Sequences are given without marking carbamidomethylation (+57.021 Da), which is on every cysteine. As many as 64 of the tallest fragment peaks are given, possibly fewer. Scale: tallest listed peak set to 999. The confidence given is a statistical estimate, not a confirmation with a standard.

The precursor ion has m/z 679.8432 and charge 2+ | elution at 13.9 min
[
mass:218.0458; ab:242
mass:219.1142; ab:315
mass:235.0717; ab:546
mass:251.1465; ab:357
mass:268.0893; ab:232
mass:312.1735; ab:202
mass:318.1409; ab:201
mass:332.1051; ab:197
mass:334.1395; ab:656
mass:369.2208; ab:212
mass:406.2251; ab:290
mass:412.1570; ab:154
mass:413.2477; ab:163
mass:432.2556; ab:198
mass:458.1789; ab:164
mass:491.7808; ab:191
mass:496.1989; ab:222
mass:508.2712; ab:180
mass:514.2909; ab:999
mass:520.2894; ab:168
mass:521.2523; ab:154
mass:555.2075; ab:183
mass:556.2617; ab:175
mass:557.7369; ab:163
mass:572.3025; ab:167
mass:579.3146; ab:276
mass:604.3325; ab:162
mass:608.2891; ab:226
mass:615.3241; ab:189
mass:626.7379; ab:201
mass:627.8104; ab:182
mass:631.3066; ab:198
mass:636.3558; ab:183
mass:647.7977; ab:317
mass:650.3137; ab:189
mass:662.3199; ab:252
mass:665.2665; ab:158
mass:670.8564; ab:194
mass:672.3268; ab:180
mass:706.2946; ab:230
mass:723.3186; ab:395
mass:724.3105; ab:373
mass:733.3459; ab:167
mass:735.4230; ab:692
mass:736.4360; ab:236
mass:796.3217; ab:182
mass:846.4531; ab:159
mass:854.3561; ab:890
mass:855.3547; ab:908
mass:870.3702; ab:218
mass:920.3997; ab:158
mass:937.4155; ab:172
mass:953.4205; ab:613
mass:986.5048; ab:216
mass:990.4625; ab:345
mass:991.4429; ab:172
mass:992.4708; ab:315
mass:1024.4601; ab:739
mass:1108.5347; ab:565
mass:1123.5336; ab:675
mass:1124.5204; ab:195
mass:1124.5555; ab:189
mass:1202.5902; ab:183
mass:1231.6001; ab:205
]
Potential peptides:
  SEDFQVQRPPR (highly likely, 90%)
Mods: none
Precursor error: -1.5 ppm
Explained intensity: 16%
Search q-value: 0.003
Taxon: Mus musculus
Fragment assignments: 332.1051 -> b3, 369.2208 -> y3, 514.2909 -> y8^2, 627.8104 -> y10-17^2, 636.3558 -> y5-17, 706.2946 -> b6, 735.4230 -> y6-17, 990.4625 -> b8

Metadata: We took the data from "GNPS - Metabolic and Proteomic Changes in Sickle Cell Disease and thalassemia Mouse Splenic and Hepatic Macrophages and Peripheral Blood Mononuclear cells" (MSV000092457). The analysed material came from Mus musculus. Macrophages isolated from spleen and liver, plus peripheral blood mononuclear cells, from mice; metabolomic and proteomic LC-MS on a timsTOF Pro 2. Sample conditions: material: spleen macrophages; health: beta-thalassemia; genotype: Hbbth3/+ (heterozygous beta1/beta2 globin deletion). Protein cleavage by trypsin. Acquisition instrument: timsTOF Pro 2.